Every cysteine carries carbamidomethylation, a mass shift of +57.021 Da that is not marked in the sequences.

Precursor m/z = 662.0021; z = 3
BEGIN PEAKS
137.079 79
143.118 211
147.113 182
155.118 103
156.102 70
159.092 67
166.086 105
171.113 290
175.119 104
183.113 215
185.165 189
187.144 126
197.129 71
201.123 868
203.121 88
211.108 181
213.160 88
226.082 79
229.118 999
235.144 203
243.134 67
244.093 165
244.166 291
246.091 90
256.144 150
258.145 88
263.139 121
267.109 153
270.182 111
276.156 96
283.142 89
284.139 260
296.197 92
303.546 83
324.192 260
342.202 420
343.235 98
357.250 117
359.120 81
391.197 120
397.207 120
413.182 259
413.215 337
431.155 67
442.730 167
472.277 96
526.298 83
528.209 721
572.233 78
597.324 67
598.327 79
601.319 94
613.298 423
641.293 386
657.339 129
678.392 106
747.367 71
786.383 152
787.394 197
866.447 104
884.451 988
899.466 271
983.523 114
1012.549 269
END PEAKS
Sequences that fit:
- VAVMNEDNVIIEMIHEK (prob. 99%)
Chemical formula: C85H142N22O28S2
Error: +2.0 ppm
Explained intensity: 18%
Backbone bonds with an ion: 10 of 16
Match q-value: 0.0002
Protein: Aspartate 1-decarboxylase (panD, P65664)
Location: 105-121
Species: Staphylococcus aureus
Matched peaks:
143.118  a2
147.113  y1
171.113  b2
258.145  y2-H2O
270.182  b3
276.156  y2
413.215  y3
526.298  y4
657.339  y5
786.383  y6
899.466  y7
1012.549  y8
Likely also present: EVLVPWEDLPK/2 at m/z 662.86, with b2 229.118, y2 244.166, b3 342.202, y3 357.250, y4 472.277, y5 601.319, y6 787.394, y7 884.451, y8 983.523

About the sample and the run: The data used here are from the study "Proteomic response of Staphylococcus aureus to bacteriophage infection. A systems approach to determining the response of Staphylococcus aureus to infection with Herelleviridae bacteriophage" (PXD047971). Sample source (organism): Staphylococcus aureus. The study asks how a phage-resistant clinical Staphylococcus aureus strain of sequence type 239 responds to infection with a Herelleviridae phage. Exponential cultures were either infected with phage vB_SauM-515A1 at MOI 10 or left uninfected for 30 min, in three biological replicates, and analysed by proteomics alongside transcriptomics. Recorded for this sample: strain: SA191REV (sequence type 239); material: cells; medium: LB. The proteins had been digested by trypsin. MS instrument: Q Exactive HF.